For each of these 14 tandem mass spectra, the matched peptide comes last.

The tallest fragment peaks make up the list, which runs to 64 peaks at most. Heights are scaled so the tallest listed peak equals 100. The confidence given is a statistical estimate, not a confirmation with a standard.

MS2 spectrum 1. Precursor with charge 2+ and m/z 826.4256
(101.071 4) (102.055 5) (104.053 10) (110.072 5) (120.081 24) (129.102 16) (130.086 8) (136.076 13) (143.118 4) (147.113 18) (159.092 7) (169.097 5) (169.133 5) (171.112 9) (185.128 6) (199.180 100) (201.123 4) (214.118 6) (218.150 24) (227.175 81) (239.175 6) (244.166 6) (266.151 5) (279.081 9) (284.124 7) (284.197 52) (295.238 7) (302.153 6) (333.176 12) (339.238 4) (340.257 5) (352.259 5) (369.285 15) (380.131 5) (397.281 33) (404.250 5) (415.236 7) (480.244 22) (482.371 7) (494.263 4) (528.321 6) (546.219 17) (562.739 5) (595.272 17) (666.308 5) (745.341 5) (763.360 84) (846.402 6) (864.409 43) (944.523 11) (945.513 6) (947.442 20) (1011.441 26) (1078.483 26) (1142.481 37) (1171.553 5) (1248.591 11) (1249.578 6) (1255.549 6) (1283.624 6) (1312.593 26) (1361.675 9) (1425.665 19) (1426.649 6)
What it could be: {"LILGLMM(ox)TPADFDAK": "98%"}
PTMs: oxidation on M7
Formula: C74H122N16O22S2
Calculated monoisotopic mass: 1650.8361 Da
Taxon: Danio rerio
Stretches of unproven order: none
Annotation: y1+ at 147.113, y2+ at 218.150, y3+ at 333.176, y4+ at 480.244, y5+ at 595.272, y6+ at 666.308, y7+ at 763.360, y8+ at 864.409, y9+ at 1011.441, y10+ at 1142.481, y12+ at 1312.593, y13+ at 1425.665, b2+ at 227.175, b3+ at 340.257, b4+ at 397.281, y1-H2O+ at 129.102, y1-NH3+ at 130.086, y2-NH3+ at 201.123, y7-H2O+ at 745.341, y8-H2O+ at 846.402, y9-CH4SO+ at 947.442, y10-CH4SO+ at 1078.483, y10-H2O++ at 562.739, y12-CH4SO+ at 1248.591, y13-CH4SO+ at 1361.675, a2+ at 199.180, a4+ at 369.285, LG-CO internal at 143.118, PA internal at 169.097, LG internal at 171.112, MM(ox) internal at 279.081, PAD internal at 284.124, ILG internal at 284.197, GLM internal at 302.153, MM(ox)T internal at 380.131, LGLM internal at 415.236, PADFD internal at 546.219, Imm-M at 104.053, Imm-F at 120.081

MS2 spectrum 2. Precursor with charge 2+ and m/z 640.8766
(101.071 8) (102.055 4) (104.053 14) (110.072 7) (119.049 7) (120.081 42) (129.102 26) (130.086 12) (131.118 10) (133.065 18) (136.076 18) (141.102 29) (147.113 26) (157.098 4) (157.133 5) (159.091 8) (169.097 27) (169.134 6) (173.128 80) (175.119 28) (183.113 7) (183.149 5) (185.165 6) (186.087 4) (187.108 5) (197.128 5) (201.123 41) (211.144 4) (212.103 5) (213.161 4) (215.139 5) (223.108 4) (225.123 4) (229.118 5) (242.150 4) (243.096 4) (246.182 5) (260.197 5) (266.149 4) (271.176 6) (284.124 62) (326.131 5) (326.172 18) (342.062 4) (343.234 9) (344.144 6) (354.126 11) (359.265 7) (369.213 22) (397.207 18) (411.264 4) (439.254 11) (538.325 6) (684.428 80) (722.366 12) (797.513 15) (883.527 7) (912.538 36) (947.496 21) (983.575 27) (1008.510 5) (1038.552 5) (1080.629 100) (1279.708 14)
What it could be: {"TVPADIPLDIVK": "99%"}
PTMs: none
Formula: C59H101N13O18
Calculated monoisotopic mass: 1279.7388 Da
Taxon: Danio rerio
Stretches of unproven order: T1-V2, P7-D9
Annotation: y1+ at 147.113, y2+ at 246.182, y3+ at 359.265, y6+ at 684.428, y7+ at 797.513, y8+ at 912.538, y9+ at 983.575, y10+ at 1080.629, b2+ at 201.123, b4+ at 369.213, y1-H2O+ at 129.102, y1-NH3+ at 130.086, b2-H2O+ at 183.113, a2+ at 173.128, PA-CO internal at 141.102, PA internal at 169.097, VP-CO internal at 169.134, IP-CO internal at 183.149, IV-CO internal at 185.165, VP internal at 197.128, IP internal at 211.144, IV internal at 213.161, DI internal at 229.118, PAD internal at 284.124, DIP internal at 326.172, PADI internal at 397.207, DIPL internal at 439.254, PLDIV internal at 538.325

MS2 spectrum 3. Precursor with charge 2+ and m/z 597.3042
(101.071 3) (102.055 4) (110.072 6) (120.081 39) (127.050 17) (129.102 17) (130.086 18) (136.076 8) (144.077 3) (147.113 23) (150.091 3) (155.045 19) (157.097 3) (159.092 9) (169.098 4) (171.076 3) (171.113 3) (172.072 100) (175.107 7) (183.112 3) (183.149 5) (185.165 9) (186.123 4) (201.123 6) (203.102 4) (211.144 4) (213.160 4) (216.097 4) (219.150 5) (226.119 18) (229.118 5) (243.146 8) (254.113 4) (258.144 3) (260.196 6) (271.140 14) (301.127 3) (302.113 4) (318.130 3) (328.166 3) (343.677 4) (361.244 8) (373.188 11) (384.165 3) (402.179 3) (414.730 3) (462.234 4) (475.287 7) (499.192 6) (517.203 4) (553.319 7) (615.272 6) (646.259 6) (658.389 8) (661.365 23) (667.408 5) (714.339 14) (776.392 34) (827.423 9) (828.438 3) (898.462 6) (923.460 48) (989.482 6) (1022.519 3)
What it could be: {"GNVFDWNTIK": "90%"}
PTMs: none
Formula: C55H80N14O16
Calculated monoisotopic mass: 1192.5877 Da
Stretches of unproven order: G1-N2
Annotation: y1+ at 147.113, y2+ at 260.196, y3+ at 361.244, y4+ at 475.287, y5+ at 661.365, y6+ at 776.392, y7+ at 923.460, y7++ at 462.234, b2+ at 172.072, b3+ at 271.140, y1-H2O+ at 129.102, y1-NH3+ at 130.086, b2-NH3+ at 155.045, b3-NH3+ at 254.113, a2+ at 144.077, a3+ at 243.146, NT internal at 216.097, WN internal at 301.127, DW internal at 302.113, WNT-H2O internal at 384.165, WNT internal at 402.179, DWNT internal at 517.203, Imm-F at 120.081, Imm-W at 159.092

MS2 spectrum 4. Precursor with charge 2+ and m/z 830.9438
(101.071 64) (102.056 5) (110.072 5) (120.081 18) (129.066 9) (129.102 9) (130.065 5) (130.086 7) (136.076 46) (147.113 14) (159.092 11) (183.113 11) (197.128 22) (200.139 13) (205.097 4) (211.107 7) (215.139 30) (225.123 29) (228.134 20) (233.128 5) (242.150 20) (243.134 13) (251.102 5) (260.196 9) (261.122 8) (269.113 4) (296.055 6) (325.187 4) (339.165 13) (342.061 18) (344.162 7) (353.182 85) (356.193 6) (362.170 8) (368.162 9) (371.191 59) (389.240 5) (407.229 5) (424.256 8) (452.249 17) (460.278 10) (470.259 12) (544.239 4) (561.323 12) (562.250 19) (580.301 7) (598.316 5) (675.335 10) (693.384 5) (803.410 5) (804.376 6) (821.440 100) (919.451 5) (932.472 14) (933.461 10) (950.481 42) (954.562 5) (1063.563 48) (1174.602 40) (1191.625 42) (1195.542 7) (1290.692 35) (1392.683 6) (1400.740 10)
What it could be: {"ELQVQLEPYTAELK": "99%"}
PTMs: none
Formula: C75H121N17O25
Calculated monoisotopic mass: 1659.8720 Da
Stretches of unproven order: E1-L2, P8-Y9
Annotation: y1+ at 147.113, y2+ at 260.196, y3+ at 389.240, y4+ at 460.278, y5+ at 561.323, y7+ at 821.440, y8+ at 950.481, y9+ at 1063.563, y10+ at 1191.625, y11+ at 1290.692, b2+ at 243.134, b3+ at 371.191, b4+ at 470.259, b5+ at 598.316, y1-H2O+ at 129.102, y1-NH3+ at 130.086, y8-H2O+ at 932.472, y8-NH3+ at 933.461, y10-NH3+ at 1174.602, y12-H2O+ at 1400.740, b2-H2O+ at 225.123, b3-H2O+ at 353.182, b4-H2O+ at 452.249, a1+ at 102.056, a2+ at 215.139, QV-CO internal at 200.139, QV internal at 228.134, PY-CO internal at 233.128, LQ internal at 242.150, PY internal at 261.122, PYT-H2O internal at 344.162, QVQ internal at 356.193, PYT internal at 362.170, PYTAE internal at 562.250, PYTAEL internal at 675.335, Imm-Q at 101.071, Imm-Y at 136.076

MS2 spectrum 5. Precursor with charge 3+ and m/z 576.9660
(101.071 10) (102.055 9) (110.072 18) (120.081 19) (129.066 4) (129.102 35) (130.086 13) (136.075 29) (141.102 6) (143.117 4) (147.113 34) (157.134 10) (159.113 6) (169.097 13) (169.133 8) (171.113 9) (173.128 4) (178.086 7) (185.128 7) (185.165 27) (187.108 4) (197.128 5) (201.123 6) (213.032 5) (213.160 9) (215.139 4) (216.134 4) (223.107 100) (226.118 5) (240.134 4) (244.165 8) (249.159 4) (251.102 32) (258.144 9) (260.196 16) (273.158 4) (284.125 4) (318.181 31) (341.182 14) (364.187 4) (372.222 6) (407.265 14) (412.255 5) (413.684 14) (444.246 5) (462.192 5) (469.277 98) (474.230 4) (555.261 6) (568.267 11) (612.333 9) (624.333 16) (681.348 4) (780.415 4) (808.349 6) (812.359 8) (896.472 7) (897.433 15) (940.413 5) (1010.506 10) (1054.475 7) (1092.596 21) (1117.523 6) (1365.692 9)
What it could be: {"SYLASDPVSKPDPPQK": "99%"}
PTMs: none
Formula: C77H121N19O26
Calculated monoisotopic mass: 1727.8730 Da
Taxon: Danio rerio
Stretches of unproven order: S1-Y2, A4-D6, P7-V8, S9-K10, P11-D12, P14-Q15
Annotation: y1+ at 147.113, y3+ at 372.222, y4+ at 469.277, y6+ at 681.348, y6++ at 341.182, y8+ at 896.472, y10+ at 1092.596, y13+ at 1365.692, b2+ at 251.102, b3+ at 364.187, y1-H2O+ at 129.102, y1-NH3+ at 130.086, y2-NH3+ at 258.144, a2+ at 223.107, LA-CO internal at 157.134, VS-CO internal at 159.113, VS-H2O internal at 169.097, PV-CO internal at 169.133, LA internal at 185.128, VS internal at 187.108, PV internal at 197.128, SK internal at 216.134, PQ internal at 226.118, PVSK internal at 412.255, PVSKPD internal at 624.333, Imm-Q at 101.071, Imm-Y at 136.075

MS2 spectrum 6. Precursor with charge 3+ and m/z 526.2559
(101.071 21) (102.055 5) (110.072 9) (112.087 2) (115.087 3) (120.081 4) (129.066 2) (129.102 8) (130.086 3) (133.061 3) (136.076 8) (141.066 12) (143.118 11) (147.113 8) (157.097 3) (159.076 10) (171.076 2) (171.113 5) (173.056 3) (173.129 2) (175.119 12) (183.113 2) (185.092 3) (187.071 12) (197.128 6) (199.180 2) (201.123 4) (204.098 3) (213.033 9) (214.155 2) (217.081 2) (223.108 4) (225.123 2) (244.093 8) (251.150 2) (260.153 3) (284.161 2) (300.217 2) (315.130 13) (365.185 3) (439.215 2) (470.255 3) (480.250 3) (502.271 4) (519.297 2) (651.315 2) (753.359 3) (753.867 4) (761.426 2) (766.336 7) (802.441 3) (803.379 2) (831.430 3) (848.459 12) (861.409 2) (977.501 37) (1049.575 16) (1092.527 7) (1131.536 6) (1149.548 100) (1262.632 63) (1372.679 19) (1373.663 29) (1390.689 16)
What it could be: {"ADQLGDESLESTRR": "99%"}
PTMs: none
Formula: C62H105N21O27
Calculated monoisotopic mass: 1575.7489 Da
Taxon: Danio rerio
Stretches of unproven order: L9-E10, S11-R13
Annotation: y1+ at 175.119, y4+ at 519.297, y4++ at 260.153, y6+ at 761.426, y7+ at 848.459, y8+ at 977.501, y9+ at 1092.527, y10+ at 1149.548, y11+ at 1262.632, y12+ at 1390.689, y13++ at 753.359, b2+ at 187.071, b3+ at 315.130, y4-NH3+ at 502.271, y4-H2O++ at 251.150, y7-NH3+ at 831.430, y8-H2O++ at 480.250, y10-H2O+ at 1131.536, y12-H2O+ at 1372.679, y12-NH3+ at 1373.663, a2+ at 159.076, LG-CO internal at 143.118, LG internal at 171.113, GD internal at 173.056, SL-CO internal at 173.129, SL-H2O internal at 183.113, SL internal at 201.123, ES internal at 217.081, DQ internal at 244.093, Imm-Q at 101.071, Imm-E at 102.055, Imm-R-NH3 at 112.087, y13++ M+1 at 753.867

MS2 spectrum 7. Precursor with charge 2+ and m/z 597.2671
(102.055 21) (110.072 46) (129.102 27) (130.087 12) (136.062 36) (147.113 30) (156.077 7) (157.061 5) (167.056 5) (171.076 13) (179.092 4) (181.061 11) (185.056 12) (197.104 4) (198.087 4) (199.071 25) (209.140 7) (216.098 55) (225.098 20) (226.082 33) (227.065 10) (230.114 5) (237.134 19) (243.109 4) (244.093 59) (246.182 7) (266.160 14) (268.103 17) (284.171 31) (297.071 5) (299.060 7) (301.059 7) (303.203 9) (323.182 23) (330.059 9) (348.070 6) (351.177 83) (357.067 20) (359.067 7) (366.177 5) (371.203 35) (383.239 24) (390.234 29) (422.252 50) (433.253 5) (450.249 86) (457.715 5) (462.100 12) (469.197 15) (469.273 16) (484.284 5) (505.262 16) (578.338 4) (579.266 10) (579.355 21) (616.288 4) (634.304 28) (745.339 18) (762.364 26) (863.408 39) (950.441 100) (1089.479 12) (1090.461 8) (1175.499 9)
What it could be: {"NESTQEDSGVK": "99%"}
PTMs: none
Formula: C46H76N14O23
Calculated monoisotopic mass: 1192.5208 Da
Taxon: Danio rerio
Stretches of unproven order: N1-E2
Annotation: y1+ at 147.113, y2+ at 246.182, y3+ at 303.203, y4+ at 390.234, y5+ at 505.262, y6+ at 634.304, y7+ at 762.364, y8+ at 863.408, y9+ at 950.441, b2+ at 244.093, y1-H2O+ at 129.102, y1-NH3+ at 130.087, y6-H2O+ at 616.288, y7-NH3+ at 745.339, b2-H2O+ at 226.082, b2-NH3+ at 227.065, a2+ at 216.098, Imm-E at 102.055

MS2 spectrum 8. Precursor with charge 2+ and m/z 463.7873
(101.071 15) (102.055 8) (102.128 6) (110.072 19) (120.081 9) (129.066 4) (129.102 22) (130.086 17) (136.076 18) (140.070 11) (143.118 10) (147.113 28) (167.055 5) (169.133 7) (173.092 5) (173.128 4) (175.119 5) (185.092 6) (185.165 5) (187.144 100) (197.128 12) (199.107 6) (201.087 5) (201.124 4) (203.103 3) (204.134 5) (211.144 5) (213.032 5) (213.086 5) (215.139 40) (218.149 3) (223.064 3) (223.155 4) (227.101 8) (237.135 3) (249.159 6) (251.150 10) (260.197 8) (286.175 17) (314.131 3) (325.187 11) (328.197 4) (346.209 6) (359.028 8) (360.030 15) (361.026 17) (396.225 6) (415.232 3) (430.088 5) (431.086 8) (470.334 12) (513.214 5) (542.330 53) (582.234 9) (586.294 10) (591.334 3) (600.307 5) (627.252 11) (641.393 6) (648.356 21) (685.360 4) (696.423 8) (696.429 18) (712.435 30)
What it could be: {"TLAVPVQAK": "99%"}
PTMs: none
Formula: C42H75N11O12
Calculated monoisotopic mass: 925.5597 Da
Taxon: Danio rerio
Stretches of unproven order: T1-L2, P5-V6
Annotation: y1+ at 147.113, y2+ at 218.149, y3+ at 346.209, y5+ at 542.330, y6+ at 641.393, y7+ at 712.435, b2+ at 215.139, b3+ at 286.175, y1-H2O+ at 129.102, y1-NH3+ at 130.086, y2-NH3+ at 201.124, y3-H2O+ at 328.197, b2-H2O+ at 197.128, a2+ at 187.144, PVQ internal at 325.187, PVQA internal at 396.225, Imm-Q at 101.071

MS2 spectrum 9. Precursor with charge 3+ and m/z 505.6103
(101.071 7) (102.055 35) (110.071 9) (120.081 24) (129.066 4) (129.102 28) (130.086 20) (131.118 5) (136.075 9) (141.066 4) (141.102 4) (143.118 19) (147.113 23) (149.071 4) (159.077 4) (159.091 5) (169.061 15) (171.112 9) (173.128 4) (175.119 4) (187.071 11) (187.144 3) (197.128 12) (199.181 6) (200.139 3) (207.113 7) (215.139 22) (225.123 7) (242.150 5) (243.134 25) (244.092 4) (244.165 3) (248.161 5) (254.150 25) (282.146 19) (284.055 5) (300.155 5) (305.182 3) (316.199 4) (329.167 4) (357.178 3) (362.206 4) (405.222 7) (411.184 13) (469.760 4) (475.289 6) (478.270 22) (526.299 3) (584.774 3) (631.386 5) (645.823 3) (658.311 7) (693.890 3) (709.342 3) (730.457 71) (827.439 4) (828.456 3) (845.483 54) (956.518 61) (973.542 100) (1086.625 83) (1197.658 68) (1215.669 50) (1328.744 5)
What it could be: {"EGLEIQDVRLGGTK": "99%"}
PTMs: none
Formula: C64H111N19O23
Calculated monoisotopic mass: 1513.8100 Da
Taxon: Danio rerio
Stretches of unproven order: E1-G2
Annotation: y1+ at 147.113, y2+ at 248.161, y3+ at 305.182, y4+ at 362.206, y5+ at 475.289, y6+ at 631.386, y6++ at 316.199, y7+ at 730.457, y8+ at 845.483, y9+ at 973.542, y10+ at 1086.625, y11+ at 1215.669, y12+ at 1328.744, b2+ at 187.071, b3+ at 300.155, y1-H2O+ at 129.102, y1-NH3+ at 130.086, y8-NH3+ at 828.456, y9-NH3+ at 956.518, y9-H2O++ at 478.270, y11-H2O+ at 1197.658, b2-H2O+ at 169.061, b3-H2O+ at 282.146, b4-H2O+ at 411.184, a1+ at 102.055, a2+ at 159.077, GL-CO internal at 143.118, GL internal at 171.112, LE-CO internal at 215.139, LE-H2O internal at 225.123, IQ internal at 242.150, LE internal at 243.134, QD internal at 244.092, IQD internal at 357.178, Imm-Q at 101.071

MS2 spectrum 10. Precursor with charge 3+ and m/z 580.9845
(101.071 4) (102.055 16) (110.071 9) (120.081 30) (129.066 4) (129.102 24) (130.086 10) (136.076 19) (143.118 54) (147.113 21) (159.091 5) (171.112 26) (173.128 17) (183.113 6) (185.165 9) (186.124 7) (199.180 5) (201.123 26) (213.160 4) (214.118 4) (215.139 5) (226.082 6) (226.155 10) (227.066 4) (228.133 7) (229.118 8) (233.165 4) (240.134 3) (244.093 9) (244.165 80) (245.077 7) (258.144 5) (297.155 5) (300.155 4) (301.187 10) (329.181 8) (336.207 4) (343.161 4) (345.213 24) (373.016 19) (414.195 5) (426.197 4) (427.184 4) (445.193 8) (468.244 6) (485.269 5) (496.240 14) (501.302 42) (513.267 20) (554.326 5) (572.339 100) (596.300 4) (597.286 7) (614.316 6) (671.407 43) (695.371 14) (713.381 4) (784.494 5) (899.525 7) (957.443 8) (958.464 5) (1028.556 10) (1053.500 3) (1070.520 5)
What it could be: {"GIENVTVEDLVAGVTPK": "99%"}
PTMs: none
Formula: C76H129N19O27
Calculated monoisotopic mass: 1739.9305 Da
Taxon: Danio rerio
Stretches of unproven order: G1-I2, G13-V14
Annotation: y1+ at 147.113, y2+ at 244.165, y3+ at 345.213, y5+ at 501.302, y6+ at 572.339, y7+ at 671.407, y7++ at 336.207, y8+ at 784.494, y9+ at 899.525, y10+ at 1028.556, b2+ at 171.112, b3+ at 300.155, b4+ at 414.195, b5+ at 513.267, b6+ at 614.316, b7+ at 713.381, b9+ at 957.443, y1-H2O+ at 129.102, y1-NH3+ at 130.086, y2-H2O+ at 226.155, y6-H2O+ at 554.326, b5-NH3+ at 496.240, b6-H2O+ at 596.300, b6-NH3+ at 597.286, b7-H2O+ at 695.371, b10-NH3+ at 1053.500, a2+ at 143.118, a5+ at 485.269, AG-CO internal at 101.071, AG internal at 129.066, VT-CO internal at 173.128, VT-H2O internal at 183.113, LV-CO internal at 185.165, NV-CO internal at 186.124, VT internal at 201.123, LV internal at 213.160, NV internal at 214.118, EN-H2O internal at 226.082, ED-H2O internal at 227.066, VAG internal at 228.133, VE internal at 229.118, GVT-H2O internal at 240.134, EN internal at 244.093, ED internal at 245.077, GVT internal at 258.144, AGVT internal at 329.181, ENV internal at 343.161, TVED internal at 445.193, Imm-E at 102.055

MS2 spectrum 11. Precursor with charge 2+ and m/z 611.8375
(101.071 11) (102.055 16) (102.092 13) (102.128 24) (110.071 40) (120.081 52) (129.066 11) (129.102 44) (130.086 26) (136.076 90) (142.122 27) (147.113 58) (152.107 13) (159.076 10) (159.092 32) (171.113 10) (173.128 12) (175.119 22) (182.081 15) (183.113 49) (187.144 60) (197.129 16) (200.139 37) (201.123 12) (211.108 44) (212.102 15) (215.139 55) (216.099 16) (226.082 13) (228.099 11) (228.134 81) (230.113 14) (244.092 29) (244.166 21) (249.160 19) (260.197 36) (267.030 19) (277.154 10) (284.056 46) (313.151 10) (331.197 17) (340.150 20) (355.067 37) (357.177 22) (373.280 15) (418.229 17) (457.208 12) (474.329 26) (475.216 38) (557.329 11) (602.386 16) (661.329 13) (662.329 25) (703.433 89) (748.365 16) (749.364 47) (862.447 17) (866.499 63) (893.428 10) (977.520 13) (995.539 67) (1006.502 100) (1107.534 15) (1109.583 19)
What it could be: {"LNEYTQTILK": "99%"}
PTMs: none
Formula: C55H91N13O18
Calculated monoisotopic mass: 1221.6605 Da
Taxon: Danio rerio
Stretches of unproven order: none
Annotation: y1+ at 147.113, y2+ at 260.197, y3+ at 373.280, y4+ at 474.329, y5+ at 602.386, y6+ at 703.433, y7+ at 866.499, y8+ at 995.539, y9+ at 1109.583, b2+ at 228.134, b3+ at 357.177, y1-H2O+ at 129.102, y1-NH3+ at 130.086, b2-NH3+ at 211.108, b3-NH3+ at 340.150, a2+ at 200.139, Imm-Q at 101.071, Imm-E at 102.055, Imm-Y at 136.076

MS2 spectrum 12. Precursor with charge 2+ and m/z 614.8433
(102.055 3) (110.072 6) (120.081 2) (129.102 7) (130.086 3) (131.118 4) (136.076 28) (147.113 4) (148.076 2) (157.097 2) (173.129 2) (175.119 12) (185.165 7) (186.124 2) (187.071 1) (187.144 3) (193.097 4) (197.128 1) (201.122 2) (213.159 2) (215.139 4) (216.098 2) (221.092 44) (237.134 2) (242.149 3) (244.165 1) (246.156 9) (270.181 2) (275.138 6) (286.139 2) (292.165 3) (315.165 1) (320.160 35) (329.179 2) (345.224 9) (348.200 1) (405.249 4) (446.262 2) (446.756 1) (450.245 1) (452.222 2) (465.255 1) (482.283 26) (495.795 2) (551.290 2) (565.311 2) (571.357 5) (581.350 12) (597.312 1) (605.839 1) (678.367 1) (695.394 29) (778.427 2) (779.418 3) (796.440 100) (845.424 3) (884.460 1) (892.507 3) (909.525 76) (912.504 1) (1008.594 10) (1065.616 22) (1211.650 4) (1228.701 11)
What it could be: {"YGVITNVHVAR": "99%"}
PTMs: none
Formula: C55H89N17O15
Calculated monoisotopic mass: 1227.6724 Da
Taxon: Danio rerio
Stretches of unproven order: none
Annotation: y1+ at 175.119, y2+ at 246.156, y3+ at 345.224, y4+ at 482.283, y5+ at 581.350, y6+ at 695.394, y6++ at 348.200, y7+ at 796.440, y8+ at 909.525, y9+ at 1008.594, y10+ at 1065.616, b2+ at 221.092, b3+ at 320.160, b8+ at 884.460, y4-NH3+ at 465.255, y6-NH3+ at 678.367, y7-H2O+ at 778.427, y7-NH3+ at 779.418, y8-NH3+ at 892.507, y8-H2O++ at 446.262, y8-NH3++ at 446.756, y9-H2O++ at 495.795, a2+ at 193.097, a3+ at 292.165, p-H2O++ at 605.839, GV-CO internal at 129.102, GV internal at 157.097, VI-CO internal at 185.165, IT-CO internal at 187.144, IT-H2O internal at 197.128, VI internal at 213.159, IT internal at 215.139, TN internal at 216.098, VH internal at 237.134, GVI internal at 270.181, TNV internal at 315.165, ITN internal at 329.179, NVHV internal at 450.245, TNVH internal at 452.222, Imm-H at 110.072, Imm-Y at 136.076

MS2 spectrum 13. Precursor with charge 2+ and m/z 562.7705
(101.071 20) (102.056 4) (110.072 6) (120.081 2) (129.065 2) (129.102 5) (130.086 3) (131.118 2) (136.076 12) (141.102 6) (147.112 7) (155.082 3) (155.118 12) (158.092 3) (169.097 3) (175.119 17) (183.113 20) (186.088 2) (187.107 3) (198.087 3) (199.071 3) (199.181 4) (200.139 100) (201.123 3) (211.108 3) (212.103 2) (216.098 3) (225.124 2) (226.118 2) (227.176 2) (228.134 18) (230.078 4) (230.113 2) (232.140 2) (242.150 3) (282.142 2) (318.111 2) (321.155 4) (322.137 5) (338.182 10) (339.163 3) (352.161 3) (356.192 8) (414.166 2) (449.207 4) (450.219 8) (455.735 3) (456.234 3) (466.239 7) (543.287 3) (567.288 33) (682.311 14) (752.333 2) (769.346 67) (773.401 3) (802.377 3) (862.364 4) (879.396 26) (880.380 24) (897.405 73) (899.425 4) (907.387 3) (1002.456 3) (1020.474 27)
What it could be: {"NLQSDTQYR": "99%"}
PTMs: none
Formula: C46H73N15O18
Calculated monoisotopic mass: 1123.5258 Da
Taxon: Danio rerio
Stretches of unproven order: N1-L2
Annotation: y1+ at 175.119, y2+ at 338.182, y3+ at 466.239, y4+ at 567.288, y5+ at 682.311, y6+ at 769.346, y7+ at 897.405, y7++ at 449.207, b2+ at 228.134, b3+ at 356.192, y1-NH3+ at 158.092, y2-NH3+ at 321.155, y7-H2O+ at 879.396, y7-NH3+ at 880.380, b2-NH3+ at 211.108, b3-NH3+ at 339.163, a2+ at 200.139, QS-H2O internal at 198.087, TQ-H2O internal at 212.103, QS internal at 216.098, TQ internal at 230.113, LQ internal at 242.150, Imm-Q at 101.071, Imm-Y at 136.076

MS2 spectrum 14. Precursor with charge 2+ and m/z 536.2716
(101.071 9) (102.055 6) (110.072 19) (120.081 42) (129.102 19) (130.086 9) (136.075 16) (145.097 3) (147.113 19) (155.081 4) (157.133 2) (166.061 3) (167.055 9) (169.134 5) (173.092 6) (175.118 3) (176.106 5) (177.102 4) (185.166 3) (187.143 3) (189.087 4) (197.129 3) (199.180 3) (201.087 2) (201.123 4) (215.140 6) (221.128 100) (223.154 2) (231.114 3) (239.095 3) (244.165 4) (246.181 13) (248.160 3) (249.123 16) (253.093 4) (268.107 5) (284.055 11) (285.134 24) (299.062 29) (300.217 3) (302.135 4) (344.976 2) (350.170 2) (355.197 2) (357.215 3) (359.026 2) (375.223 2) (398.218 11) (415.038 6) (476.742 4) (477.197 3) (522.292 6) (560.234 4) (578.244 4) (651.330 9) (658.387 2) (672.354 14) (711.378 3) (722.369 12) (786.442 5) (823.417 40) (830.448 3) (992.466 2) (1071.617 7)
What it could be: {"TFTAEFEVK": "99%"}
PTMs: none
Formula: C50H74N10O16
Calculated monoisotopic mass: 1070.5284 Da
Stretches of unproven order: T1-F2
Annotation: y1+ at 147.113, y2+ at 246.181, y3+ at 375.223, y4+ at 522.292, y5+ at 651.330, y6+ at 722.369, y7+ at 823.417, b2+ at 249.123, b3+ at 350.170, y1-H2O+ at 129.102, y1-NH3+ at 130.086, y3-H2O+ at 357.215, y8-H2O++ at 476.742, b2-H2O+ at 231.114, a2+ at 221.128, TA-CO internal at 145.097, TA-H2O internal at 155.081, TA internal at 173.092, AE internal at 201.087, TAE internal at 302.135, AEFE internal at 477.197, Imm-E at 102.055, Imm-F at 120.081

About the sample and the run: organism=Danio rerio. Proteolytic enzyme: trypsin. Mass spectrometer: Q Exactive. Note that fragments of known charge are reported as if singly charged.